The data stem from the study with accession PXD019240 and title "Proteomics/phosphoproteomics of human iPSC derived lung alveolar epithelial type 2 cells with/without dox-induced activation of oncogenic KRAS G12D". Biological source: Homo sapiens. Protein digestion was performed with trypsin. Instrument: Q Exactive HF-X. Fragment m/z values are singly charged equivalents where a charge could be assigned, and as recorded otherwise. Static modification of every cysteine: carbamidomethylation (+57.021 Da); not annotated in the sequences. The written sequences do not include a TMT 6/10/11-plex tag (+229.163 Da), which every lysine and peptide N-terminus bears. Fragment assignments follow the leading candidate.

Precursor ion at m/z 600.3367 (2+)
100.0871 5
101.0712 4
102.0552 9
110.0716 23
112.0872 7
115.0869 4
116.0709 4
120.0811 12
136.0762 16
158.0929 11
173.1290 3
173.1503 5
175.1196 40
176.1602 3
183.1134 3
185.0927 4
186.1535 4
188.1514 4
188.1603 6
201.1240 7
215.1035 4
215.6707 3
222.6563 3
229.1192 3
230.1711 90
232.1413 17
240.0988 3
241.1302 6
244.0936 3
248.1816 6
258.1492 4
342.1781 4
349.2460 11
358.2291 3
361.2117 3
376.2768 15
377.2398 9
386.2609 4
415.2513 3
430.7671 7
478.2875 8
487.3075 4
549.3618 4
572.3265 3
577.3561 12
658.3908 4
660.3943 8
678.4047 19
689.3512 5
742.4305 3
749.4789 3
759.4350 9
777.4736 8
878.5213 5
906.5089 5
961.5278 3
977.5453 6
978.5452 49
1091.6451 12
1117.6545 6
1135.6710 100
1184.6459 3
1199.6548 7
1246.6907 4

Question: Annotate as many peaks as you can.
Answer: 175.1196 = y1; 377.2398 = b1; 478.2875 = b2; 577.3561 = b3; 678.4047 = b4; 777.4736 = b5; 878.5213 = b6; 158.0929 = y1-NH3; 658.3908 = y6-CH4SO; 759.4350 = y7-CH4SO; 660.3943 = b4-H2O; 349.2460 = a1; 549.3618 = a3; 749.4789 = a5; 112.0872 = imm. R-NH3; 120.0811 = imm. F; 230.1711 = tag ion

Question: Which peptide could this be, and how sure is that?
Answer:
1. FTVTVTM(ox)R (0.99)

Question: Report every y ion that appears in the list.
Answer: y1.

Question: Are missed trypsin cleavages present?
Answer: Missed sites: 0.